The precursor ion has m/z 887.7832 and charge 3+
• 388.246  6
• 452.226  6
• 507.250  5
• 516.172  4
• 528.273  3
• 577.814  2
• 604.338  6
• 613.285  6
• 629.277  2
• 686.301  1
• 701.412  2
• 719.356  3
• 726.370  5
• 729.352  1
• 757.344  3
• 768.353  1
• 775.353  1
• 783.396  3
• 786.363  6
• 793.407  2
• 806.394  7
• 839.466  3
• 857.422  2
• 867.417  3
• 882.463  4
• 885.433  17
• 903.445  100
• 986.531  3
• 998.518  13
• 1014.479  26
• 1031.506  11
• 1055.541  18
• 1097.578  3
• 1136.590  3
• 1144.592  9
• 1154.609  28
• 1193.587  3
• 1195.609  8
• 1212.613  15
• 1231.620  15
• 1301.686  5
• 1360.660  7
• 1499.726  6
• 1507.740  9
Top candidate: SK[Carbamidomethyl]PETGEVIGVFESLQPSDTDLGAK - speculative, 35%; else [Carbamidomethyl]-SKPETGEVIGVFESLQPSDTDLGAK - speculative, 25%; else SKPE[Carbamidomethyl]TGEVIGVFESLQPSDTDLGAK - speculative, 5%; else SKPETGE[Carbamidomethyl]VIGVFESLQPSDTDLGAK - speculative, 5%; else other - speculative, 30%
Too few site-determining ions to place the modification firmly.
Precursor neutral mass: 2660.328 Da
Ions assigned (top candidate):
• 388.246  6 (none)
• 452.226  6 (y9 2+)
• 507.250  5 (y10-H2O 2+)
• 516.172  4 (none)
• 528.273  3 (b10 2+)
• 577.814  2 (b11 2+)
• 604.338  6 (y6)
• 613.285  6 (int PETGEV)
• 629.277  2 (int PSDTDL)
• 686.301  1 (none)
• 701.412  2 (none)
• 719.356  3 (y7)
• 726.370  5 (none)
• 729.352  1 (none)
• 757.344  3 (none)
• 768.353  1 (b7-H2O)
• 775.353  1 (none)
• 783.396  3 (none)
• 786.363  6 (b7)
• 793.407  2 (none)
• 806.394  7 (y8)
• 839.466  3 (none)
• 857.422  2 (none)
• 867.417  3 (b8-H2O)
• 882.463  4 (none)
• 885.433  17 (b8)
• 903.445  100 (y9)
• 986.531  3 (none)
• 998.518  13 (b9)
• 1014.479  26 (y10-NH3)
• 1031.506  11 (y10)
• 1055.541  18 (b10)
• 1097.578  3 (none)
• 1136.590  3 (b11-H2O)
• 1144.592  9 (y11)
• 1154.609  28 (b11)
• 1193.587  3 (none)
• 1195.609  8 (none)
• 1212.613  15 (none)
• 1231.620  15 (y12)
• 1301.686  5 (b12)
• 1360.660  7 (y13)
• 1499.726  6 (b14-H2O)
• 1507.740  9 (y14)

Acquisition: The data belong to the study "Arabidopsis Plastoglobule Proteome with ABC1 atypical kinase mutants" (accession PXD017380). Sample organism: Arabidopsis thaliana. Experimental condition: strain: Col-0; time: 2.5 weeks growth; medium: soil, 16 hour photoperiod. The proteins underwent trypsin digestion. Run on Q Exactive.